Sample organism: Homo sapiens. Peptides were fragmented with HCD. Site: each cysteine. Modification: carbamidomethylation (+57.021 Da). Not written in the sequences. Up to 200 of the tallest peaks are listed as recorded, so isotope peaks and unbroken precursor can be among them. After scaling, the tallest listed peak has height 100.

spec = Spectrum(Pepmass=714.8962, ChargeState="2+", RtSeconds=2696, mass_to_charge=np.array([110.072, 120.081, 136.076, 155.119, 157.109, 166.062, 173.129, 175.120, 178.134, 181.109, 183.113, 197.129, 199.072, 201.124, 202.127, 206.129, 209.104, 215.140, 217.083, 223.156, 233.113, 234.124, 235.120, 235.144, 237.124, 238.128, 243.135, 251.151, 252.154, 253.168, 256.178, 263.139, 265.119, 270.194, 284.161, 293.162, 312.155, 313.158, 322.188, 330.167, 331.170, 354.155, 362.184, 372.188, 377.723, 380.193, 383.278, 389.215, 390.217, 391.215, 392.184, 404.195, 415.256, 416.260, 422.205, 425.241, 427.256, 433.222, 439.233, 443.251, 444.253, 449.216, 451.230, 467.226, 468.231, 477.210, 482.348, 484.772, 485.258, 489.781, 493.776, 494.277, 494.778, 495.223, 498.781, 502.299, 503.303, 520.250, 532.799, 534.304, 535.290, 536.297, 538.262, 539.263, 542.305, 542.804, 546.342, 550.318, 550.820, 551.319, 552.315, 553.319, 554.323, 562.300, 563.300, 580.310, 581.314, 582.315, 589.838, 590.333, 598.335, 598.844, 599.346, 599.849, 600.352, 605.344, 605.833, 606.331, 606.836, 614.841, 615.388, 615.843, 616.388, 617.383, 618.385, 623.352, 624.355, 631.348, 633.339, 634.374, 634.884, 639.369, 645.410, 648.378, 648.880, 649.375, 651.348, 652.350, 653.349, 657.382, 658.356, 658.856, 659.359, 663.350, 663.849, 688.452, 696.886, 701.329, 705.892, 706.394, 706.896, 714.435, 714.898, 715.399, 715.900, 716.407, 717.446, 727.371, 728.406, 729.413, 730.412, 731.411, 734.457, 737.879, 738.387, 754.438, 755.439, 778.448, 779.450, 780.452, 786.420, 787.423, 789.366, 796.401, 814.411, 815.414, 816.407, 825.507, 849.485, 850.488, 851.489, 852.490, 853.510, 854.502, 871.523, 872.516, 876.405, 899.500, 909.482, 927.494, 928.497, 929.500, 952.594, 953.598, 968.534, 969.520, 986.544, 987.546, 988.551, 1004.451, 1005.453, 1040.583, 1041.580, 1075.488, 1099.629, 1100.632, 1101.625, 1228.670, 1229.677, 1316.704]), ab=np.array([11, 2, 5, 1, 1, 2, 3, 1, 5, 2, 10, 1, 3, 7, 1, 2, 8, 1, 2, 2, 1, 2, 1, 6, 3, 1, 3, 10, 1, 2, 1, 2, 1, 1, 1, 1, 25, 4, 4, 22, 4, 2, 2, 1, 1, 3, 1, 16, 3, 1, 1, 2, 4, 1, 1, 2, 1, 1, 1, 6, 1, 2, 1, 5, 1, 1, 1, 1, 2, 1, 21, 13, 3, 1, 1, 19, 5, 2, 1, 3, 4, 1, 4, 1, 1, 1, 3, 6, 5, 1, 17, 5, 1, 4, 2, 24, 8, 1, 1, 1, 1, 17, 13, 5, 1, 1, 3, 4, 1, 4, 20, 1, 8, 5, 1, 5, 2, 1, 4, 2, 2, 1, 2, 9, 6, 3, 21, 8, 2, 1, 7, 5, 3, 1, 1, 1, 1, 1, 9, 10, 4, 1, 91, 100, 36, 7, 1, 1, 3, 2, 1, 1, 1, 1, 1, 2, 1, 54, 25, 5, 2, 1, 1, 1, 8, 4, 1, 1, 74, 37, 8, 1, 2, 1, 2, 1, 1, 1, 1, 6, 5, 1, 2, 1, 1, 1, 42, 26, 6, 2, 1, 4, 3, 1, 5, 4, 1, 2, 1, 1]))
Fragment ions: 233.113 is y2, 389.215 is y3, 502.299 is y4, 615.388 is y5, 778.448 is y6, 849.485 is y7, 986.544 is y8, 493.776 is y8²⁺, 1099.629 is y9, 550.318 is y9²⁺, 1228.670 is y10, 614.841 is y10²⁺, 658.356 is y11²⁺, 201.124 is b2, 330.167 is b3, 443.251 is b4, 580.310 is b5, 651.348 is b6, 814.411 is b7, 927.494 is b8, 1040.583 is b9, 598.844 is b10²⁺, 648.378 is b11²⁺, 372.188 is y3-NH3, 968.534 is y8-H2O, 969.520 is y8-NH3, 484.772 is y8-H2O²⁺, 485.258 is y8-NH3²⁺, 605.833 is y10-H2O²⁺, 606.331 is y10-NH3²⁺, 183.113 is b2-H2O, 312.155 is b3-H2O, 562.300 is b5-H2O, 633.339 is b6-H2O, 796.401 is b7-H2O, 909.482 is b8-H2O, 589.838 is b10-H2O²⁺, 590.333 is b10-NH3²⁺, 639.369 is b11-H2O²⁺, 173.129 is a2, 415.256 is a4, 552.315 is a5, 623.352 is a6, 786.420 is a7, 899.500 is a8, 705.892 is parent-H2O²⁺, 714.898 is parent²⁺, 181.109 is int(HA-CO), 199.072 is int(SE-H2O), 209.104 is int(HA), 215.140 is int(EL-CO), 217.083 is int(SE), 223.156 is int(LH-CO), 243.135 is int(EL), 251.151 is int(LH), 256.178 is int(RV), 270.194 is int(LR), 322.188 is int(LHA), 362.184 is int(ELH-H2O), 380.193 is int(ELH), 383.278 is int(ILR), 451.230 is int(ELHA), 467.226 is int(SELH), 482.348 is int(ILRV), 546.342 is int(YILR), 110.072 is H immonium, 136.076 is Y immonium, 202.127 is b2 iso1, 252.154 is int(LH) iso1, 313.158 is b3-H2O iso1, 331.170 is b3 iso1, 390.217 is y3 iso1, 416.260 is a4 iso1, 444.253 is b4 iso1, 468.231 is int(SELH) iso1, 494.277 is y8²⁺ iso1, 494.778 is y8²⁺ iso2, 503.303 is y4 iso1, 550.820 is y9²⁺ iso1, 551.319 is y9²⁺ iso2, 553.319 is a5 iso1, 554.323 is a5 iso2, 563.300 is b5-H2O iso1, 581.314 is b5 iso1, 582.315 is b5 iso2, 599.346 is b10²⁺ iso1, 599.849 is b10²⁺ iso2, 600.352 is b10²⁺ iso3, 606.836 is y10-NH3²⁺ iso1, 616.388 is y5 iso1, 624.355 is a6 iso1, 648.880 is b11²⁺ iso1, 649.375 is b11²⁺ iso2, 652.350 is b6 iso1, 653.349 is b6 iso2, 658.856 is y11²⁺ iso1, 659.359 is y11²⁺ iso2, 706.394 is parent-H2O²⁺ iso1, 706.896 is parent-H2O²⁺ iso2, 715.399 is parent²⁺ iso1, 715.900 is parent²⁺ iso2, 716.407 is parent²⁺ iso3, 779.450 is y6 iso1, 780.452 is y6 iso2, 787.423 is a7 iso1, 815.414 is b7 iso1, 850.488 is y7 iso1, 851.489 is y7 iso2, 852.490 is y7 iso3, 928.497 is b8 iso1, 929.500 is b8 iso2, 987.546 is y8 iso1, 988.551 is y8 iso2, 1041.580 is b9 iso1, 1100.632 is y9 iso1, 1229.677 is y10 iso1
Candidates:
1. LSELHAYILRVD (prob. 99%)
PTMs: none
Formula: C65H105N17O19
Theoretical neutral mass: 1427.7773 Da
Precursor mass error: +0.4 ppm
Share of listed intensity explained: 89%
Cleavages seen: 11 of 11
Source protein: Hemoglobin subunit zeta (HBZ, P02008)
Position in protein: 84-95
Species: Homo sapiens
Precursor neutral mass: 1427.778 Da
Order not fixed by the main ion series: none